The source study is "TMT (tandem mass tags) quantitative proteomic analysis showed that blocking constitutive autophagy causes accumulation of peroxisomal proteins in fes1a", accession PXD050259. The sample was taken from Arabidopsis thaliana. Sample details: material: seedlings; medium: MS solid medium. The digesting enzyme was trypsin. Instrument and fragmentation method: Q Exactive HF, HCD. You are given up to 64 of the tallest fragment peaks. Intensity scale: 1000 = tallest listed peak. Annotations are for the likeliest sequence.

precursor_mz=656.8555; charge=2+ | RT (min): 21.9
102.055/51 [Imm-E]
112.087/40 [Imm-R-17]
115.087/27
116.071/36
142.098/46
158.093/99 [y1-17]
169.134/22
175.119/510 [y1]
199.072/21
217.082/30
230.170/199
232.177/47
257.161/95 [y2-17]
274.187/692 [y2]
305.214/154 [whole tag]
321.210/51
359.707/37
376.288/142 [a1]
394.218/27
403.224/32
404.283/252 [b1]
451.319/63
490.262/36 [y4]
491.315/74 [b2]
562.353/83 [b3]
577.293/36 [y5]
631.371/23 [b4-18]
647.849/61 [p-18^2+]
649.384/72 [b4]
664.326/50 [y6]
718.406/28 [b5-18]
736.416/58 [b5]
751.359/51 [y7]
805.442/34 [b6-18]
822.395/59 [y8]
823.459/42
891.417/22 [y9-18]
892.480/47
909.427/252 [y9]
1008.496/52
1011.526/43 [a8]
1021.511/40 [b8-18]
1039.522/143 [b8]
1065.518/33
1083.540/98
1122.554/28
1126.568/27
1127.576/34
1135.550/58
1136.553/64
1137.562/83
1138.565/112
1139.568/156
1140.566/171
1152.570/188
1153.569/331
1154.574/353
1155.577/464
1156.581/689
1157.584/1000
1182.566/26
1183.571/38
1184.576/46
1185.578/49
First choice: [+304.2071]-VSASSSSEVR, 99%
Modifications: a TMTpro tag on the N-terminus
Precursor mass error: +0.7 ppm
Matched intensity: 40%
Backbone bonds with an ion: 8 of 9
Order not fixed by the main ion series: S7-E8